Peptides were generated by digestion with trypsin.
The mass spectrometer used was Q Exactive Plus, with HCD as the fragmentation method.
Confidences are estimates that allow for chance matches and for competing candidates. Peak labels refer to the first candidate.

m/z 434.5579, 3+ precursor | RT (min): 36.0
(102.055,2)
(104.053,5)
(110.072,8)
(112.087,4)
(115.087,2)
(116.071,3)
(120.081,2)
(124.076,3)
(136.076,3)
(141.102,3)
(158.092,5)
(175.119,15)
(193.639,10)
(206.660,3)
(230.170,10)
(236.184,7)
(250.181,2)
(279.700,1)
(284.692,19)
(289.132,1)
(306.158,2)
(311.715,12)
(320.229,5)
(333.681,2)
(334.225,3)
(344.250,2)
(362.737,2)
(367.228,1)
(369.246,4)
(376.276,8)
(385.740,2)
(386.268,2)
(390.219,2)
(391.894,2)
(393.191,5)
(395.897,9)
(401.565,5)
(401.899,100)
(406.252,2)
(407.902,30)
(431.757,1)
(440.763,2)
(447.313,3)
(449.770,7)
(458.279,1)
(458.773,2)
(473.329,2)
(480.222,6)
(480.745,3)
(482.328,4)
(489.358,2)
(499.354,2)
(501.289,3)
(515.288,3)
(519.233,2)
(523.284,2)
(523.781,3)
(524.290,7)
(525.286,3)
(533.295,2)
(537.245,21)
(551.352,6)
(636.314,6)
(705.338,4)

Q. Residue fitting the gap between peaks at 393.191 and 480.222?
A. The gap is 87.031, which matches serine (S), residue mass 87.032.

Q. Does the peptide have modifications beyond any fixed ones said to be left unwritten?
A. Yes. Modification(s): a TMT 6/10/11-plex tag on the N-terminus and phosphorylation on S3.

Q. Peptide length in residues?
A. Residues: 9.

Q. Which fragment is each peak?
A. {"y_1 +R": 175.12, "y_2 +M": 306.16, "y_3 +S": 393.19, "y_4 +S": 480.22, "y_5 +G": 537.25, "y_6 +V": 636.31, "b_1 +[TMT6plex]-R": 386.27, "b_1 2+": 193.64, "b_2 +L": 499.35, "b_2 2+": 250.18, "b_3 2+ +S[Phospho]": 333.68, "y_1-NH3": 158.09, "y_2-NH3": 289.13, "y_5-H2O": 519.23, "y_7-H3PO4": 705.34, "b_2-NH3": 482.33, "b_3-H3PO4 2+": 284.69, "b_4-H3PO4 2+": 334.23, "b_5-H3PO4 2+": 362.74, "b_6-H3PO4 2+": 406.25, "b_7-H3PO4 2+": 449.77, "b_8-H3PO4 2+": 515.29, "p-H3PO4 3+": 401.90, "imm M": 104.05, "imm R-NH3": 112.09, "intact tag": 230.17}

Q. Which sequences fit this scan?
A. [TMT6plex]-RLS[Phospho]VGSSMR [0.99]